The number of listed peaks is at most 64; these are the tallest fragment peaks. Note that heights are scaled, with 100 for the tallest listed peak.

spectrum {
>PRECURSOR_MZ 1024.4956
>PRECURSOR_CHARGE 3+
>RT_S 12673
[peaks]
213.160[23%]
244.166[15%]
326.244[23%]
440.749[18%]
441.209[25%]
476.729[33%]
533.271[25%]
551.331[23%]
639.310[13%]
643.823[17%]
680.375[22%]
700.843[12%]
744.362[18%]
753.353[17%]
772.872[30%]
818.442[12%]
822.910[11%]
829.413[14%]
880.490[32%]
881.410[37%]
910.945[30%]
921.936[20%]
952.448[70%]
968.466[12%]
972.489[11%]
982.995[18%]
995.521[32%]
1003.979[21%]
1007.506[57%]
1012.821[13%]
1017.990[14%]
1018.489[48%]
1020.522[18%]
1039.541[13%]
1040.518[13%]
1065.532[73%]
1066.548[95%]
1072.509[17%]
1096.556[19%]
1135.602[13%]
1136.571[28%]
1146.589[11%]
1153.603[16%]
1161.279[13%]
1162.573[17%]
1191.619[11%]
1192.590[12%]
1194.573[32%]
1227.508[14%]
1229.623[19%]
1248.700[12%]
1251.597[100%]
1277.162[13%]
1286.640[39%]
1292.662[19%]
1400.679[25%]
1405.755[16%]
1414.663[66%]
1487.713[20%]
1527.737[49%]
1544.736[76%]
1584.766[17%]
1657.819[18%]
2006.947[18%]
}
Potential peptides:
1) (pyro)-QREELNQAIADYLGSNGYADSLETFRK (confident, 99%)
Elemental formula: C133H203N37O47
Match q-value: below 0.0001
Taxon: Drosophila melanogaster
Measured neutral mass: 3070.465 Da
Order not fixed by the main ion series: Q1-L5, S21-L22, T24-K27
Assignments:
440.749 y7++
441.209 b7++
476.729 b8++
533.271 b9++
551.331 y4
639.310 b5
643.823 y11++
680.375 y5
700.843 y12++
744.362 y13++
753.353 b6
772.872 y14++
829.413 y15++
880.490 y7
881.410 b7
910.945 y16++
921.936 b17++
952.448 b8
968.466 y17++
995.521 y8
1003.979 y18++
1018.489 p-H2O+++
1065.532 b9
1066.548 y9
1136.571 b10
1229.623 y10
1251.597 b11
1286.640 y11
1400.679 y12
1414.663 b12
1487.713 y13
1527.737 b13
1544.736 y14
1584.766 b14
1657.819 y15
2006.947 y18

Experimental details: Organism: Drosophila melanogaster. Experimental condition: strain: S2R+; material: cells; genotype: control knockdown (lacZ dsRNA). Digestion of the proteins employed trypsin. MS2 spectra: HCD, acquired on Q Exactive Plus.